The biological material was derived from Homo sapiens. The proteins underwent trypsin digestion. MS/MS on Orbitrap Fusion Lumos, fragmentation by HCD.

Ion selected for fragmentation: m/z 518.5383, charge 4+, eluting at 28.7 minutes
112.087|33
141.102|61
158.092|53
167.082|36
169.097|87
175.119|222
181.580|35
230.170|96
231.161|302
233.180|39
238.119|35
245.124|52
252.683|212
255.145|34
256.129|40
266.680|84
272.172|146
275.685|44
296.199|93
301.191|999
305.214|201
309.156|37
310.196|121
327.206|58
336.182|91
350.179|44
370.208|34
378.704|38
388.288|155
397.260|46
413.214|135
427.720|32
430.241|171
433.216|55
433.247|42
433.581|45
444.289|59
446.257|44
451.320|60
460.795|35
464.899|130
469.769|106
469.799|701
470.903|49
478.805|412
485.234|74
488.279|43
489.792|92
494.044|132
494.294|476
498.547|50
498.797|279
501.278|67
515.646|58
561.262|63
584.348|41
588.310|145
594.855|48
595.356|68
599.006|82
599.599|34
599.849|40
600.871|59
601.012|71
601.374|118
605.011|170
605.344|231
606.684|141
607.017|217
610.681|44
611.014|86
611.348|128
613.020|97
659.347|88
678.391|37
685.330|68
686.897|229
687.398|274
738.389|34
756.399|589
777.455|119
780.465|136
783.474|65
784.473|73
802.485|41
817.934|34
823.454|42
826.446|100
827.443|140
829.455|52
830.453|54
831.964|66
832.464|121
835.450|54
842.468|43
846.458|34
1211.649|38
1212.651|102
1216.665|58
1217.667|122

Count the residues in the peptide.
The peptide is 14 residues long.

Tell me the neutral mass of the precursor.
2070.124 Da, which is the difference m/z − 1.00728 multiplied by 4.

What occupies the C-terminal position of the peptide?
R, arginine.

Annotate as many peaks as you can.
* 175.119 = y1
* 430.241 = y4
* 501.278 = y5
* 588.310 = y6
* 659.347 = y7
* 756.399 = y8
* 378.704 = y8^2
* 594.855 = y9^2
* 686.897 = y11^2
* 231.161 = b1^2
* 266.680 = b2^2
* 350.179 = b3^2
* 158.092 = y1-17
* 245.124 = y2-17
* 413.214 = y4-17
* 738.389 = y8-18
* 601.374 = b3-98
* 301.191 = b3-98^2
* 433.216 = b5-18^2
* 494.044 = precursor-98^4
* 238.119 = PAS-18 internal
* 256.129 = PAS internal
* 112.087 = immonium R-17
* 305.214 = intact tag
* 595.356 = y9^2+i
* 687.398 = y11^2+i

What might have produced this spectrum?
{"(tmtpro)-RAS(ph)PSK(tmtpro)PASAPASR": "99%"}

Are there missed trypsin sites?
Cleavage did not occur after R1; the total is 1.

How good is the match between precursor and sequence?
Using the theoretical m/z of 518.5381, one obtains an error of +0.4 ppm.